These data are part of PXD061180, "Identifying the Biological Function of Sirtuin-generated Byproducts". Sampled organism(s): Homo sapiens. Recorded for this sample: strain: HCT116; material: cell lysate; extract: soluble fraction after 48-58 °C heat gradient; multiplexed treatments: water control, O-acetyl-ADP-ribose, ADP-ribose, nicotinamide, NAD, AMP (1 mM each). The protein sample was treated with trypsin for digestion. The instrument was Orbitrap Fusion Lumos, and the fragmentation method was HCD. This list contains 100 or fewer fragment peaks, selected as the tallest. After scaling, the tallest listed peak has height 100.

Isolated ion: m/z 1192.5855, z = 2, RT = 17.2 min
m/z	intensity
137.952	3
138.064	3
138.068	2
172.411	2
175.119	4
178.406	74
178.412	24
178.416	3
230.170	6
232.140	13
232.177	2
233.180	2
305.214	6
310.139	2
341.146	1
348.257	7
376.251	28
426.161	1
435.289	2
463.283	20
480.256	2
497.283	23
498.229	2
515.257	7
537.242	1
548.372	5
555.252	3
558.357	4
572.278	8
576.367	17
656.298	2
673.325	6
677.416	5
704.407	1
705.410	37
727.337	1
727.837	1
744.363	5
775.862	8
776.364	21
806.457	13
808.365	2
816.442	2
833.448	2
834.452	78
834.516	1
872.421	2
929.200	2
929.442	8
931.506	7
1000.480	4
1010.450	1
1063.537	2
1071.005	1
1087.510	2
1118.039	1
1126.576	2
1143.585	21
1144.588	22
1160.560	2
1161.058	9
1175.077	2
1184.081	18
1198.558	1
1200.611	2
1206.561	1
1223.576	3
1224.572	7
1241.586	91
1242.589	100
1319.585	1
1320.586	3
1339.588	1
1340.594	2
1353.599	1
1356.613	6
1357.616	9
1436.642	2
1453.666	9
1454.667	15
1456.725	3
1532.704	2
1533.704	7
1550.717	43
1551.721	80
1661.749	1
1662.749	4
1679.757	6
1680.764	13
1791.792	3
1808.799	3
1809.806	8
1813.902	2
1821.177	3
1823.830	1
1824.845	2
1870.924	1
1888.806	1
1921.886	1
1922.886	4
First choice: (+304.21)-ASLEEPPDGPSAGQATGPGEGR (firm)
PTMs: a TMTpro tag on the N-terminus | Matched intensity: 68% | Bond coverage: 19 of 21 | Species: Homo sapiens | Stretches of unproven order: P18-E20
Peaks accounted for: 175.12 y1 +R; 232.14 y2 +G; 515.26 y5 +PGE; 572.28 y6 +G; 673.33 y7 +T; 744.36 y8 +A; 872.42 y9 +Q; 929.44 y10 +G; 1000.48 y11 +A; 1087.51 y12 +S; 1241.59 y14 +GP; 1356.61 y15 +D; 1453.67 y16 +P; 727.34 y16++; 1550.72 y17 +P; 775.86 y17++; 1679.76 y18 +E; 1808.80 y19 +E; 1921.89 y20 +L; 376.25 b1 +(+304.21)-A; 463.28 b2 +S; 576.37 b3 +L; 705.41 b4 +E; 834.45 b5 +E; 931.51 b6 +P; 1143.59 b8 +PD; 1200.61 b9 +G; 498.23 y5-NH3; 555.25 y6-NH3; 656.30 y7-NH3; 1223.58 y14-H2O; 1339.59 y15-NH3; 1436.64 y16-NH3; 1532.70 y17-H2O; 1533.70 y17-NH3; 1661.75 y18-H2O; 558.36 b3-H2O; 816.44 b5-H2O; 348.26 a1; 435.29 a2; 548.37 a3; 677.42 a4; 806.46 a5; 1184.08 p-NH3++; 310.14 int PPD; 341.15 int GPGE; 305.21 cleaved tag; 727.84 y16++ isotope; 1144.59 b8 isotope; 1242.59 y14 isotope; 1340.59 y15-NH3 isotope; 1357.62 y15 isotope; 1454.67 y16 isotope; 1680.76 y18 isotope